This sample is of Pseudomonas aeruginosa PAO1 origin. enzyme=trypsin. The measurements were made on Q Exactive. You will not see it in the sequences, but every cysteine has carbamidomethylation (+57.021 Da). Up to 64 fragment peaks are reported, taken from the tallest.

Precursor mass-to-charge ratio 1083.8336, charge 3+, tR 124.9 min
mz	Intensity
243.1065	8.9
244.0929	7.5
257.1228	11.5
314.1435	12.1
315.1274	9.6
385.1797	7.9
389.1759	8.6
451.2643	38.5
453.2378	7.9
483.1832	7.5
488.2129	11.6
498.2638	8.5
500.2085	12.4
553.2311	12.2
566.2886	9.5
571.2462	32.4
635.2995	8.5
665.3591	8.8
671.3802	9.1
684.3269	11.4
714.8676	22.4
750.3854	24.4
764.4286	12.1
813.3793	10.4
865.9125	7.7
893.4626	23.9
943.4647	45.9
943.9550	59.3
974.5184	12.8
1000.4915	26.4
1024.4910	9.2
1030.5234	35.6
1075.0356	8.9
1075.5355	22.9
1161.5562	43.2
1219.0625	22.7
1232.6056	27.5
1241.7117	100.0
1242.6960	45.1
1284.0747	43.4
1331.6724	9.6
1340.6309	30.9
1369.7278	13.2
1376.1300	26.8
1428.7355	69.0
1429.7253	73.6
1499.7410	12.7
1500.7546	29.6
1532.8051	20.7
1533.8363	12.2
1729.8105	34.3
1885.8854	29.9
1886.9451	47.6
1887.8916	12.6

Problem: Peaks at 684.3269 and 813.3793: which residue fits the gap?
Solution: A gap of 129.0524 fits glutamate (E), residue mass 129.0426.

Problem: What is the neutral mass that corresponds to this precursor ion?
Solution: Evaluating 3 × (m/z − 1.00728) gives 3248.479 Da.

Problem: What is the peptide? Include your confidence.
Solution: ADAGGQALEDCYIGVDDAPVAMHEVVDYLR
Estimated probability: 99%

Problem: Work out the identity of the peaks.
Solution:
y12+ 1428.74
y17++ 943.46
b25-H2O++ 1284.07
y9+ 1161.56
y3+ 451.26
y8+ 1030.52
y15+ 1729.81
b7+ 571.25
y17+ 1885.89
y10+ 1232.61
y13++ 750.39
y7+ 893.46
y21++ 1219.06
y12++ 714.87
y13+ 1499.74
b6+ 500.21
b7-H2O+ 553.23
internal AGGQ 314.14
y6+ 764.43
internal GQA 257.12
b8+ 684.33
b9+ 813.38
y11+ 1331.67
b4+ 315.13
y4+ 566.29
internal GGQ 243.11
y5+ 665.36
internal DAG 244.09
b6-NH3+ 483.18

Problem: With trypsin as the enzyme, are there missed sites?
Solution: No missed cleavages.

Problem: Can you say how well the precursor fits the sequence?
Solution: Referenced to the computed m/z of 1083.8324, the error is +1.1 ppm.

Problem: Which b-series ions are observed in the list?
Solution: b4, b6, b7, b8 and b9.